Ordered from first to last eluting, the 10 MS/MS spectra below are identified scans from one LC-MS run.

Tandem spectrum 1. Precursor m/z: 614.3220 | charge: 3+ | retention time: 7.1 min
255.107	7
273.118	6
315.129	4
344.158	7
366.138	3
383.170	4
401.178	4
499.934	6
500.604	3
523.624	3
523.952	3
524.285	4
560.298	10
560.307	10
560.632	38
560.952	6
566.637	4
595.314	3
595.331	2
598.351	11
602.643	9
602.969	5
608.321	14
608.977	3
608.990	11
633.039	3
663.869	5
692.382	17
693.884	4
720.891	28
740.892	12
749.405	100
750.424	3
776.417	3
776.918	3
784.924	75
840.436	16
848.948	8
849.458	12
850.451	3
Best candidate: GSQAGGGMSSFKTRVKSR (90%)
Fragment annotation: y14++ 749.405, y15++ 784.924, y13++ 720.891, y12++ 692.382, y16-NH3++ 840.436, prec-H2O+++ 608.321, y14-NH3++ 740.892, y10++ 598.351, y16++ 848.948, b3-H2O 255.107, b4 344.158, b3 273.118, y11++ 663.869, b5 401.178, b5-H2O 383.170, y17+++ 595.314, y15-NH3++ isotope 776.918, y15-NH3++ 776.417

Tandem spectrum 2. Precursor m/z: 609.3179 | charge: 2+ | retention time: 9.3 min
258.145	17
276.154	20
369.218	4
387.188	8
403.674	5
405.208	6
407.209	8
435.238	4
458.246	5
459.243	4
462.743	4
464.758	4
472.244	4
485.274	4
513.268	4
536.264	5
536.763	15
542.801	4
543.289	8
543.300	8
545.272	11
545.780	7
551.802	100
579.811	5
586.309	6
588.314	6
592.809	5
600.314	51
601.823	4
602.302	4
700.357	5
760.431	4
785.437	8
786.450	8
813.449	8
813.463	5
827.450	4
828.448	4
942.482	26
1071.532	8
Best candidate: DWRKNIEEK (99%)
Fragment annotation: y8++ 551.802, prec-H2O++ 600.314, b7 942.482, y2 276.154, y2-H2O 258.145, y3-H2O 387.188, b8 1071.532, y8-NH3++ 543.289, b6 813.449, b4 586.309, b8++ 536.264, b5 700.357, y6 760.431, internal KNIE 485.274, y8-H2O++ 542.801, b7-H2O++ 462.743

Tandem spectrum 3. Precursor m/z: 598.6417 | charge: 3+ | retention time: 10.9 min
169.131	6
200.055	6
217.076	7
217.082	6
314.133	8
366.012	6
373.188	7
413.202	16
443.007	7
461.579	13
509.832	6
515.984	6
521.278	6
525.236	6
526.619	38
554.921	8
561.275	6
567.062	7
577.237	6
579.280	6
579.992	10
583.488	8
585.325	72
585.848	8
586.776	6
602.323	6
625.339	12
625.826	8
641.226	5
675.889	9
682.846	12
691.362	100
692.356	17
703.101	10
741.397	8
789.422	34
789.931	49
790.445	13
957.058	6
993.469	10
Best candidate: TDPVPDPRAVNQDKKN (90%)
Fragment annotation: y12++ 691.362, y10++ 585.325, y14++ isotope 789.931, y14+++ 526.619, y14++ 789.422, b4 413.202, y12-NH3++ 682.846, b3 314.133, b2 217.082

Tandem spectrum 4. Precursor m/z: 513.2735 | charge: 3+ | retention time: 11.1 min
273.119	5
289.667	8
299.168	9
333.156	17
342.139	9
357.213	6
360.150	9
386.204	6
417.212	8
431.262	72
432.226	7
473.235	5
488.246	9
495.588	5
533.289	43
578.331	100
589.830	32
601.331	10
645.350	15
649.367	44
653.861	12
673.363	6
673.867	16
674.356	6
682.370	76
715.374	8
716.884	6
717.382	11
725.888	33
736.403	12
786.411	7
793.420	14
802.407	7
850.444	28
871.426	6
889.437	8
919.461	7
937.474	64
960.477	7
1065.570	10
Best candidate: SSGQLKSGGSAFGQVK (99%)
Fragment annotation: y5 578.331, y14++ 682.370, y4 431.262, y10 937.474, y6 649.367, y11++ 533.289, y15++ 725.888, y12++ 589.830, y9 850.444, internal FGQ 333.156, y13-NH3++ 645.350, y8 793.420, y13++ 653.861, y7 736.403, y11 1065.570, b6 601.331, b4 360.150, b4-H2O 342.139, y9-NH3++ 417.212, b10 889.437, y5++ 289.667, y10-H2O 919.461, internal FGQV 432.226, b11 960.477, b9 802.407, y14-H2O++ 673.363, internal SGQL 386.204, b10-H2O 871.426, y15-H2O++ 716.884, y3-NH3 357.213, internal SGQ 273.119, b5 473.235

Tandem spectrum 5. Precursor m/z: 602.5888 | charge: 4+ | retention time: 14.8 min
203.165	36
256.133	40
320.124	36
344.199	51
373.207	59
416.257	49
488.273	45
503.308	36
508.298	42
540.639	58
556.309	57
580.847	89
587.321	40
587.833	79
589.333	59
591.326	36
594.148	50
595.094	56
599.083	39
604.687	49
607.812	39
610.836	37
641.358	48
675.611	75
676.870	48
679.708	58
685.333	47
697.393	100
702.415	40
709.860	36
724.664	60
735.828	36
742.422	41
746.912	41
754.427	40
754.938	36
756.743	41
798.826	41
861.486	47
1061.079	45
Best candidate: GQVKSSVSQIKSYGQLKSGGQLK (90%)
Fragment annotation: y13++ 697.393, y6 589.333, y16++ 861.486, y10++ 508.298, b22+++ 754.427, b6 587.321

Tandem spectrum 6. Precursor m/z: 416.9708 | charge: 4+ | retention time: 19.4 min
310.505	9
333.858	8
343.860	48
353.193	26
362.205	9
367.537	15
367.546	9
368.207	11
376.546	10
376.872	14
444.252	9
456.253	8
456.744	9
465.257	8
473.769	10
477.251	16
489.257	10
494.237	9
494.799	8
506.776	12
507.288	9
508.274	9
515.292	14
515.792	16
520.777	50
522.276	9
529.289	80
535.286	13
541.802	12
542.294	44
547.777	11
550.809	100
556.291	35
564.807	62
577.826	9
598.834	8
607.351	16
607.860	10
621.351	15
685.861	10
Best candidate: RPRERFSQAIEEF (85%)
Fragment annotation: b8++ 529.289, b9++ 564.807, b8-NH3++ 520.777, b9-NH3++ 556.291, b8+++ 353.193, b10++ 621.351, b9+++ 376.872, b11++ 685.861, b7+++ 310.505, b4-NH3 522.276, b7-NH3++ 456.744, b7-H2O++ 456.253, b7++ 465.257

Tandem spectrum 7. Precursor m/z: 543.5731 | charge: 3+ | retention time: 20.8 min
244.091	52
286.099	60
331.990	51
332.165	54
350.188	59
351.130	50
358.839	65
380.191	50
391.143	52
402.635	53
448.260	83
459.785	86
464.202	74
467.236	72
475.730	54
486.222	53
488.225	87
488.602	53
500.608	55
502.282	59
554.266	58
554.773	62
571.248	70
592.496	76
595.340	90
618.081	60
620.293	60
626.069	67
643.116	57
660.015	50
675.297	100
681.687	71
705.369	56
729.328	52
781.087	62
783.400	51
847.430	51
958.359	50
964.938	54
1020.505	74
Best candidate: SSSEMSSSGGHFGLKM (90%)
Fragment annotation: y13-H2O++ 675.297, y4 448.260, y10 1020.505, y9++ 467.236, y11++ isotope 554.773, y11++ 554.266, b3-H2O 244.091, b4 391.143

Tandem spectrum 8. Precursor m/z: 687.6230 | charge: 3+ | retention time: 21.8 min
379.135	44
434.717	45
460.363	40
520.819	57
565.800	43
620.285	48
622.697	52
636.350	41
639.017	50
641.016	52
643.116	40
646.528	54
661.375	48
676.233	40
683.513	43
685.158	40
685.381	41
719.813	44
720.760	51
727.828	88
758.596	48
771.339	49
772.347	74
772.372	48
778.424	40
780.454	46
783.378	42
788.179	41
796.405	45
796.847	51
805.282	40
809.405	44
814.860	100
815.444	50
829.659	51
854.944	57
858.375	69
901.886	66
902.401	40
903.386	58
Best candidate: EESSSSSEMSSSGGHFGLKM (90%)
Fragment annotation: y16++ 814.860, y14++ 727.828, y17++ 858.375, y18++ 901.886, y15++ 771.339, b8-H2O 805.282

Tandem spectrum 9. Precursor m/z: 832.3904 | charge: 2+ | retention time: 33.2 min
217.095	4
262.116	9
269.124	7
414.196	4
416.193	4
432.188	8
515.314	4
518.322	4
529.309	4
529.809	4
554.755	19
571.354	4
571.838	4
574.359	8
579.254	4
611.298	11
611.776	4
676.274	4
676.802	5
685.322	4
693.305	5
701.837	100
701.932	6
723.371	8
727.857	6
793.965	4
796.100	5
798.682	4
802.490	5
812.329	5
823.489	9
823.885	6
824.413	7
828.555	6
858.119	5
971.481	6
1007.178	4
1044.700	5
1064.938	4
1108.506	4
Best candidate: FNPGNYFTKGGADLY (90%)
Fragment annotation: y13++ 701.837, b10-H2O++ 554.755, b2 262.116, y7 723.371, internal PGNY 432.188, internal NPG 269.124, y8 824.413, prec-NH3++ 823.885, y9 971.481, b6 693.305, b13-NH3++ 676.802, b4 416.193, b10-H2O 1108.506, b6-NH3 676.274, b13++ 685.322, internal PGNYF 579.254

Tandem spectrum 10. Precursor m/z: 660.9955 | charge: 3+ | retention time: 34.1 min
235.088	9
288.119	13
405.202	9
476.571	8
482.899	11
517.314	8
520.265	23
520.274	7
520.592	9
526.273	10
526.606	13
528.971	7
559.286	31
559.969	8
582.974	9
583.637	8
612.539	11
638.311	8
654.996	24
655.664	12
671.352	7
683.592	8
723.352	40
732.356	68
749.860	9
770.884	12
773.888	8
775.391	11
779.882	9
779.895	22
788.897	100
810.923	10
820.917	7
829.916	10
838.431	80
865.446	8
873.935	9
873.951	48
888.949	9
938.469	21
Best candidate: KDGDGKIGVEEFSTLVAES (90%)
Fragment annotation: b15++ 788.897, b16++ 838.431, b14++ 732.356, b17++ 873.951, b14-H2O++ 723.352, prec-H2O+++ 654.996, b15-H2O++ 779.895, b18++ 938.469, y3-H2O 288.119, b16-NH3++ 829.916, y4 405.202, b17-NH3++ 865.446, b12++ 638.311

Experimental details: Sample organism: Mus musculus. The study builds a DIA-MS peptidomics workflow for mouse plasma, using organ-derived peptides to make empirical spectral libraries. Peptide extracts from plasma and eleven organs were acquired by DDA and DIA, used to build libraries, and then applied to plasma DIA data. Recorded for this sample: material: muscle; extract: endogenous peptide extract. The workflow contained no protease digestion step. Recorded on timsTOF HT.